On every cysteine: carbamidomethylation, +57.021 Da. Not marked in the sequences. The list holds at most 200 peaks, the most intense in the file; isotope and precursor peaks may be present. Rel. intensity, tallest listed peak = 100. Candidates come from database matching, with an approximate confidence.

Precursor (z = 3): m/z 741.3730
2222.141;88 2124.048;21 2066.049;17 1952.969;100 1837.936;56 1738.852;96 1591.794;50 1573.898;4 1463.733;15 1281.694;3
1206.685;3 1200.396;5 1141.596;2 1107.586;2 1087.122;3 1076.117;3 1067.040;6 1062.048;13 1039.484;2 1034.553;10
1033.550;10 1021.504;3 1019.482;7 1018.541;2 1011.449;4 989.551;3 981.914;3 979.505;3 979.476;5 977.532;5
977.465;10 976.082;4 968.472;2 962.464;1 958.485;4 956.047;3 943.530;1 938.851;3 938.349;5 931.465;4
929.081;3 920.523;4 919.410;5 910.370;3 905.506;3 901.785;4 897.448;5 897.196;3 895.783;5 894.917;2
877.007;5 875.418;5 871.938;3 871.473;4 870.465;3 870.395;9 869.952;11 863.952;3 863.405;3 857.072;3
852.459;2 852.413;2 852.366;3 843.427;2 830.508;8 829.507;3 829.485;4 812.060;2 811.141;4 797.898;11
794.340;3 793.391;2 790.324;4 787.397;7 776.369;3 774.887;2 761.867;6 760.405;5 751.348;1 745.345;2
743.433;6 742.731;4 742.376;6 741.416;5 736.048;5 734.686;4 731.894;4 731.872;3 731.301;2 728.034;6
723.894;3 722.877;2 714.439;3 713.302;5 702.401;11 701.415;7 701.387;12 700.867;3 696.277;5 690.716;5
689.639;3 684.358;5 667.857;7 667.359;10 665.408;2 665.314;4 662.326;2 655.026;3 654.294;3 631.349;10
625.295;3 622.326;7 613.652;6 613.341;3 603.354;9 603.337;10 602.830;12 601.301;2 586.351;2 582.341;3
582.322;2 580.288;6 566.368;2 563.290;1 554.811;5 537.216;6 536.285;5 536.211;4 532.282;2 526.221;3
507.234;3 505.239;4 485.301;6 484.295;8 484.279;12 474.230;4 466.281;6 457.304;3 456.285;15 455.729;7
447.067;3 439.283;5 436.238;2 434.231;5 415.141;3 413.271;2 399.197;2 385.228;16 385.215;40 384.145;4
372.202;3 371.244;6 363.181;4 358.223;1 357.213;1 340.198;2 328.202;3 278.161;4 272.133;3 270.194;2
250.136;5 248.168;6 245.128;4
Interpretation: VGLDVFEEEPFMKPGLADTK
Match probability: 99%
Elemental formula: C101H156N22O32S
Precursor mass error: -0.2 ppm
Share of listed intensity explained: 52%
Bonds covered: 15 of 19
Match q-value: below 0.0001
Measured neutral mass: 2221.097 Da
Order not fixed by the main ion series: F11-M12, P14-L16, T19-K20
Labelled peaks: {"248.168": "y_2", "363.181": "y_3", "385.215": "b_4", "434.231": "y_4", "456.285": "a_5", "484.279": "b_5", "602.830": "y_11++", "603.337": "y_11++ isotope", "603.354": "a_6", "613.341": "b_6-H2O", "631.349": "b_6", "667.359": "y_12++", "667.857": "y_12++ isotope", "684.358": "y_7-NH3", "701.387": "y_7", "722.877": "y_13-H2O++", "731.872": "y_13++", "760.405": "b_7", "787.397": "y_14-H2O++", "829.485": "y_8", "968.472": "y_17-NH3++", "979.476": "b_18-NH3++", "1062.048": "y_19++", "1107.586": "y_10", "1591.794": "y_14", "1738.852": "y_15", "1837.936": "y_16", "1952.969": "y_17", "2066.049": "y_18", "2222.141": "precursor"}

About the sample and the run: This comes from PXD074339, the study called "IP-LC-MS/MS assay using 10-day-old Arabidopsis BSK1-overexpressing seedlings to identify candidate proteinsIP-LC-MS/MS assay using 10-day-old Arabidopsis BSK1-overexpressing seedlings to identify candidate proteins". Sample source (organism): Arabidopsis thaliana. Conditions of this sample: material: seedlings; time: 10 days; extract: anti-GFP immunoprecipitation. Protein cleavage by trypsin. Run on timsTOF Pro, fragmented with CID.